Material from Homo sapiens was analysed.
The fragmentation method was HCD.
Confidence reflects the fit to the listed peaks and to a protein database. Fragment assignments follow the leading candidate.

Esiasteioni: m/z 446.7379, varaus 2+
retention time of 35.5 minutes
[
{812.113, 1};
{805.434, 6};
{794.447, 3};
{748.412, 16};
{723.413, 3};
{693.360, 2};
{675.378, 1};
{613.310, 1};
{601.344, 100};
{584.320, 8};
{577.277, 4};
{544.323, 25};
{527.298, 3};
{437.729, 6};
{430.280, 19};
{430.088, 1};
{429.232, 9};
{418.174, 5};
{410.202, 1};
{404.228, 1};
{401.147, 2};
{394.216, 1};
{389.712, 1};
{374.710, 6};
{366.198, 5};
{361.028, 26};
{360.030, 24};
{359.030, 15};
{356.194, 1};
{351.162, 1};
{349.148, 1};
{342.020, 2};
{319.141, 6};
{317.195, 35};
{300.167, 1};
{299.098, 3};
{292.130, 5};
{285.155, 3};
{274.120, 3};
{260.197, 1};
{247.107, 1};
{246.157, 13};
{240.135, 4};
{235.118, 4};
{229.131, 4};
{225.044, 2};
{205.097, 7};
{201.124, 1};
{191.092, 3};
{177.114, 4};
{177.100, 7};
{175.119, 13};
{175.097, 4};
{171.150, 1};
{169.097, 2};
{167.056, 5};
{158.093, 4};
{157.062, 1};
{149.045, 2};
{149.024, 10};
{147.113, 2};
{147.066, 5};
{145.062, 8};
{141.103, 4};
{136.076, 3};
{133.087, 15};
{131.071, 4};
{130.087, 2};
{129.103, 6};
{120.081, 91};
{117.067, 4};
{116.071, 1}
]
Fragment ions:
y1	175.119
y2	246.157
y3	317.195
y4	430.280
y5	544.323
y6	601.344
y7	748.412
y7^2+	374.710
y8	805.434
b2	145.062
b3	292.130
y1-NH3	158.093
y2-NH3	229.131
y3-NH3	300.167
y5-NH3	527.298
y6-NH3	584.320
y7-NH3^2+	366.198
b3-H2O	274.120
a2	117.067
precursor-H2O^2+	437.729
internal-GF	205.097
internal-GNL	285.155
internal-FGN	319.141
internal-GNLA	356.194
imm F	120.081
Candidate: SGFGNLAAR
How sure: confident
Modified residues: none | Molecular formula: C38H61N13O12 | Error: +5.6 ppm | Intensity explained: 66% | Cleavages seen: 8 of 8 | Protein match: Dehydrogenase/reductase SDR family member 9 (DHRS9, Q9BPW9) | Location: 39-47 | Precursor neutral mass: 891.461 Da